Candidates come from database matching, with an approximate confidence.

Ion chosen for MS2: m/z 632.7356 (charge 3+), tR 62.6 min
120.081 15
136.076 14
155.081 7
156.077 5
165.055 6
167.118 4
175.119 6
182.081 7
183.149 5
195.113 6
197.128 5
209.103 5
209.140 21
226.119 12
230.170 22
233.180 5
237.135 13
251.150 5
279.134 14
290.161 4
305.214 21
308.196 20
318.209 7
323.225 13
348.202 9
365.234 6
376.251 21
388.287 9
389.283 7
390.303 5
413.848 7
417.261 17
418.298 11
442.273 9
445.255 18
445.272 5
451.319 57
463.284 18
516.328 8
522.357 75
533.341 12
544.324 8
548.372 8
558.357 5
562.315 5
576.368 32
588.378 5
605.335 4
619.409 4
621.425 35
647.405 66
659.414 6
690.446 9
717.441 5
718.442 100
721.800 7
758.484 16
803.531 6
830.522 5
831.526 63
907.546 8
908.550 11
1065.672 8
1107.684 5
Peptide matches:
1. (+304.21)-ASLAALPPLHVAK(+304.21), confident
Modifications: a TMTpro tag on the N-terminus and a TMTpro tag on K13
Molecular formula: C76[13C]14H152N18[15N]4O21
Intensity explained: 69%
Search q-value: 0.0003
Explained peaks: 167.118 -> PP-CO internal | 195.113 -> PP internal | 209.140 -> HV-CO internal | 237.135 -> HV internal | 251.150 -> LH internal | 305.214 -> tag ion | 308.196 -> LPP internal | 348.202 -> PLH internal | 376.251 -> b1 | 445.255 -> PPLH internal | 445.272 -> b2-H2O | 451.319 -> y1 | 463.284 -> b2 | 522.357 -> y2 | 533.341 -> y7^2 | 544.324 -> PPLHV internal | 548.372 -> a3 | 558.357 -> b3-H2O | 576.368 -> b3 | 619.409 -> a4 | 621.425 -> y3 | 647.405 -> b4 | 690.446 -> a5 | 718.442 -> b5 | 758.484 -> y4 | 803.531 -> a6 | 831.526 -> b6 | 1065.672 -> y7

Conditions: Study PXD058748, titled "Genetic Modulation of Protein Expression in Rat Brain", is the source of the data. Biological source: Rattus norvegicus. Sample details: material: whole brain. The digesting enzyme was trypsin. Run on Orbitrap Fusion, fragmented with HCD.